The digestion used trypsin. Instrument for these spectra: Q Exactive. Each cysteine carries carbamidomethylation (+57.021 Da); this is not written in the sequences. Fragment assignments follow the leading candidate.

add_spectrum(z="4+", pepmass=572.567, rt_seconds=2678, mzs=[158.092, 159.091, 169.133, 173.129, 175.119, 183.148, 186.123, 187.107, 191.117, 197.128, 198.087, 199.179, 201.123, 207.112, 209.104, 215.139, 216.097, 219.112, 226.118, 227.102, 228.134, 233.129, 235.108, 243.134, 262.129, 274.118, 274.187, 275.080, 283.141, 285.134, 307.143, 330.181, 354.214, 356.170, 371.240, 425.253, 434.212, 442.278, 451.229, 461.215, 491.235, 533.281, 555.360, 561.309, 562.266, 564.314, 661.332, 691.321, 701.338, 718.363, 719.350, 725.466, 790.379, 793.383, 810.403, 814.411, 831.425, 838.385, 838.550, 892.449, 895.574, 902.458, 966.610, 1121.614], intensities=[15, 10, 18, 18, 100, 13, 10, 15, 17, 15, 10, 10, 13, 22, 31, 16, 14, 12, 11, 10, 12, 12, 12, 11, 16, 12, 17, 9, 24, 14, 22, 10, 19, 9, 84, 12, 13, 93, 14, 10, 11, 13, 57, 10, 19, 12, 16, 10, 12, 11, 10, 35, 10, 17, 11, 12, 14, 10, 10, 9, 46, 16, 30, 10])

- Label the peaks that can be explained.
  y1-NH3 = 158.092, PV-CO internal = 169.133, y1 = 175.119, y3 2+ = 186.123, PV internal = 197.128, b3-H2O = 198.087, SF-CO internal = 207.112, HA internal = 209.104, b3 = 216.097, APG internal = 226.118, GLG internal = 228.134, SF internal = 235.108, y2 = 274.187, PGQ internal = 283.141, FH internal = 285.134, y3-NH3 = 354.214, FHA internal = 356.170, y3 = 371.240, y4-NH3 = 425.253, y4 = 442.278, PGQHA internal = 491.235, y5 = 555.360, y7 = 725.466, b17 2+ = 810.403, y8 = 838.550, y9 = 895.574, b9 = 902.458, y10 = 966.610

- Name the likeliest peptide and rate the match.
  AGSFLFHAAPGQHAGLGIIAPVR 99%

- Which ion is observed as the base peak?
  The identity of the m/z 175.119 peak is y1: the last residue (R), charge 1+.